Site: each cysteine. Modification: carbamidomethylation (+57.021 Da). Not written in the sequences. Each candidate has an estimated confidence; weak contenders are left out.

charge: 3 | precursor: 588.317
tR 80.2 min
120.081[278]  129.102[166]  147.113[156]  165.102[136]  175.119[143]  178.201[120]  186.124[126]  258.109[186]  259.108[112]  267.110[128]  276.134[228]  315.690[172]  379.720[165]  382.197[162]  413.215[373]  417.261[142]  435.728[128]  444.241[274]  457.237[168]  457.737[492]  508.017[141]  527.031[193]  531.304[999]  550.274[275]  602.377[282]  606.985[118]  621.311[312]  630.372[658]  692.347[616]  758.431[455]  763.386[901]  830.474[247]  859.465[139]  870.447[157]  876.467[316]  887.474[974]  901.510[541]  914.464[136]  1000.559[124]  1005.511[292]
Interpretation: RFLNVQELAAAHHEK
Confidence: very strong
Modifications: none
Chemical formula: C78H123N25O22
Intensity explained: 74%
Backbone bonds with an ion: 11 of 14
From protein: Spectrin alpha chain, erythrocytic 1 (SPTA1, P02549)
Position in protein: 1694-1708
Protein's organism: Homo sapiens
Stretches of unproven order: R1-L3, H13-E14
Fragment ions: 120.081 = Imm-F, 129.102 = y(1)-H2O, 147.113 = y(1), 258.109 = internal QE, 267.110 = internal HE, 315.690 = b(5) 2+, 379.720 = b(6) 2+, 382.197 = y(7) 2+, 413.215 = y(3), 417.261 = b(3), 435.728 = b(7)-NH3 2+, 444.241 = b(7) 2+, 531.304 = b(4), 550.274 = y(4), 602.377 = a(5), 621.311 = y(5), 630.372 = b(5), 692.347 = y(6), 758.431 = b(6), 763.386 = y(7), 870.447 = b(7)-NH3, 876.467 = y(8), 887.474 = b(7), 1000.559 = b(8), 1005.511 = y(9)

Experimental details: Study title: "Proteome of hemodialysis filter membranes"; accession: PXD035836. Sampled organism(s): Homo sapiens. Sample conditions: material: hemodialysis membrane eluate; clinical group: end stage renal disease; treatment: hemodialysis; extract: chaotropic buffer elution; method: Orbitrap Fusion Lumos. Proteins were digested with trypsin. These are HCD spectra.